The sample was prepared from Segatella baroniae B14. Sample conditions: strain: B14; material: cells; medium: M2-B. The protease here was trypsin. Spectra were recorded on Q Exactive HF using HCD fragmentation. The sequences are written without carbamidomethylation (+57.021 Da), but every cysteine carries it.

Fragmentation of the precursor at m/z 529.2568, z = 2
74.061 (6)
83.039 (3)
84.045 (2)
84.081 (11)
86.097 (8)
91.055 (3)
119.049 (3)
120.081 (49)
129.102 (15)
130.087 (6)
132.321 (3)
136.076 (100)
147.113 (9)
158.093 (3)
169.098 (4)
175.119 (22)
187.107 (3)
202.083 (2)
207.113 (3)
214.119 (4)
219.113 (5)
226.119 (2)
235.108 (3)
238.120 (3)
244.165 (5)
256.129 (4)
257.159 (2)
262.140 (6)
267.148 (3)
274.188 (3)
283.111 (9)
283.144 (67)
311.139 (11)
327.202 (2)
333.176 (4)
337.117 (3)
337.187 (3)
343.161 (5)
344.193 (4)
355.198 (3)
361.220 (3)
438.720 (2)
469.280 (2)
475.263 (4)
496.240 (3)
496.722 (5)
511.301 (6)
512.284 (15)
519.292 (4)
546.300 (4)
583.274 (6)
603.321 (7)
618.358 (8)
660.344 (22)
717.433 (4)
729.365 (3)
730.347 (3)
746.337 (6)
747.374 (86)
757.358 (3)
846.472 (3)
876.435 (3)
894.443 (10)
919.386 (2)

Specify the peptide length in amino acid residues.
It has 10 residues.

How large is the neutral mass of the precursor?
1056.499 Da. Working: subtract the proton mass 1.00728 from the m/z, then multiply by 2.

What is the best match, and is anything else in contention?
YFSGGANSVR
Assignment confidence: 99%

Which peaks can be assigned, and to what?
120.081 immonium F, 136.076 immonium Y, 158.093 y1-NH3, 169.098 internal-SV-H2O, 175.119 y1, 187.107 internal-SV, 202.083 internal-NS, 207.113 internal-FS-CO, 235.108 internal-FS, 257.159 y2-NH3, 274.188 y2, 283.144 a2, 311.139 b2, 344.193 y3-NH3, 361.220 y3, 438.720 y9-H2O^2, 475.263 y4, 546.300 y5, 603.321 y6, 660.344 y7, 729.365 y8-H2O, 730.347 y8-NH3, 747.374 y8, 876.435 y9-H2O, 894.443 y9

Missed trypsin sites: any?
Zero.

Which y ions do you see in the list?
y1, y2, y3, y4, y5, y6, y7, y8 and y9.

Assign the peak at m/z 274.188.
mz=274.188; ion=y2; description=the last 2 residues (VR), charge 1+